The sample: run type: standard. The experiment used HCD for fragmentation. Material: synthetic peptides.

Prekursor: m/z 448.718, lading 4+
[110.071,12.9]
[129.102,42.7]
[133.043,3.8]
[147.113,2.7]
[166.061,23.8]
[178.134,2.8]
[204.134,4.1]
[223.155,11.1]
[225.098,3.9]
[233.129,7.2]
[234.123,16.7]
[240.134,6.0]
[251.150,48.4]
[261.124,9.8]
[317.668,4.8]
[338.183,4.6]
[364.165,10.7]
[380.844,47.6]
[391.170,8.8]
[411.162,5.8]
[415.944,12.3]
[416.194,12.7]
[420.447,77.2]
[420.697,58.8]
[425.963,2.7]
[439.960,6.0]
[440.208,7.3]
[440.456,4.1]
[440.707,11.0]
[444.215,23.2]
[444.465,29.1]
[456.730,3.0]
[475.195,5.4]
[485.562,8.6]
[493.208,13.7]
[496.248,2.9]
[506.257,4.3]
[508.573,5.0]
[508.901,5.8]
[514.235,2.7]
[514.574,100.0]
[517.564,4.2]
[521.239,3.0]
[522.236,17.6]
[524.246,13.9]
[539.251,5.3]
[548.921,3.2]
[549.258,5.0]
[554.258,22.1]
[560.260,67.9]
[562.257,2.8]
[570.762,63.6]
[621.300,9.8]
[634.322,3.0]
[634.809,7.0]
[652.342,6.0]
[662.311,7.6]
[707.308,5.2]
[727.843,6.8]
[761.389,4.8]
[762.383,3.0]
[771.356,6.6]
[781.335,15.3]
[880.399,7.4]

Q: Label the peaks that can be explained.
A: immonium H = 110.071, y1-H2O = 129.102, immonium C(cam) = 133.043, y1 = 147.113, y2 = 204.134, a2 = 223.155, int(HS) = 225.098, int(PY-CO) = 233.129, b2 = 251.150, int(PY) = 261.124, b6-H2O^2+ = 317.668, b3 = 338.183, y3 = 364.165, y9^3+ = 380.844, y6^2+ = 391.170, int(HSGE) = 411.162, y14^4+ = 420.447, y14^4+ isotope = 420.697, y7^2+ = 440.707, parent-H2O^4+ = 444.215, parent-NH3^4+ = 444.465, b8^2+ = 456.730, y4-H2O = 475.195, y12^3+ = 485.562, y4 = 493.208, a5 = 496.248, y13^3+ = 514.574, y8^2+ = 522.236, b5 = 524.246, b14^3+ = 549.258, y14^3+ = 560.260, y9^2+ = 570.762, y5 = 621.300, y10^2+ = 634.809, b6 = 652.342, y12^2+ = 727.843, y13^2+ = 771.356, y6 = 781.335, y7 = 880.399

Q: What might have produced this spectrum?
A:
#1 IHSGEKPYVC[+57.0215]KEC[+57.0215]GK [99%]